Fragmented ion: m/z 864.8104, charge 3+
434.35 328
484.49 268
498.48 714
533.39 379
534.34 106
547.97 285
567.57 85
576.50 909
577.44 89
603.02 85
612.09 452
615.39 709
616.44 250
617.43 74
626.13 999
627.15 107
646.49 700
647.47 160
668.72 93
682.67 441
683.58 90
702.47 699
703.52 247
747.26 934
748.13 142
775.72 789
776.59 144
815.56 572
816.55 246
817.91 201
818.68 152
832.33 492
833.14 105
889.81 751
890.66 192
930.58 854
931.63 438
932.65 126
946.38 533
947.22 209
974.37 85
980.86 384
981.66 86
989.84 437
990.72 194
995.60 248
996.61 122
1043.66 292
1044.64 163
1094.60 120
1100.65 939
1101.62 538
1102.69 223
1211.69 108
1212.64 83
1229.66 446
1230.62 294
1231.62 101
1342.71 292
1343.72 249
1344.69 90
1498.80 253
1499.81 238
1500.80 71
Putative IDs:
* (+304.21)-EVLPDHVGVLEGIDLSPEITR | almost certain
Precursor mass error: -0.8 ppm | Cleavages seen: 14 of 20 | Protein: RCG25289 (Epm2aip1, A6I3J2) | Protein positions: 132-152 | Stretches of unproven order: P4-H6, P17-R21
Identified fragments:
| m/z | ion |
|---|---|
| 434.35 | b1 |
| 498.48 | b6^2 |
| 533.39 | b2 |
| 534.34 | b2 isotope |
| 547.97 | b7^2 |
| 576.50 | b8^2 |
| 615.39 | y5 |
| 616.44 | y5 isotope |
| 626.13 | b9^2 |
| 646.49 | b3 |
| 647.47 | b3 isotope |
| 682.67 | b10^2 |
| 702.47 | y6 |
| 703.52 | y6 isotope |
| 747.26 | b11^2 |
| 775.72 | b12^2 |
| 815.56 | y7 |
| 816.55 | y7 isotope |
| 832.33 | b13^2 |
| 889.81 | b14^2 |
| 930.58 | y8 |
| 931.63 | y8 isotope |
| 946.38 | b15^2 |
| 974.37 | y18^2 |
| 980.86 | b16-18^2 |
| 989.84 | b16^2 |
| 995.60 | b6 |
| 996.61 | b6 isotope |
| 1043.66 | y9 |
| 1044.64 | y9 isotope |
| 1094.60 | b7 |
| 1100.65 | y10 |
| 1101.62 | y10 isotope |
| 1211.69 | y11-18 |
| 1212.64 | y11-18 isotope |
| 1229.66 | y11 |
| 1230.62 | y11 isotope |
| 1342.71 | y12 |
| 1343.72 | y12 isotope |
| 1498.80 | y14 |
| 1499.81 | y14 isotope |

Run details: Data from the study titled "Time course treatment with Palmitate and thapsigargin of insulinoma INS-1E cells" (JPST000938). Organism: Rattus rattus. Conditions of this sample: material: INS-1E insulinoma cells; strain: INS-1E. The digestion used trypsin. Fragmentation was carried out by CID, with LTQ Orbitrap Velos as the instrument. Fragments were measured at unit resolution, so match them within 0.5 m/z.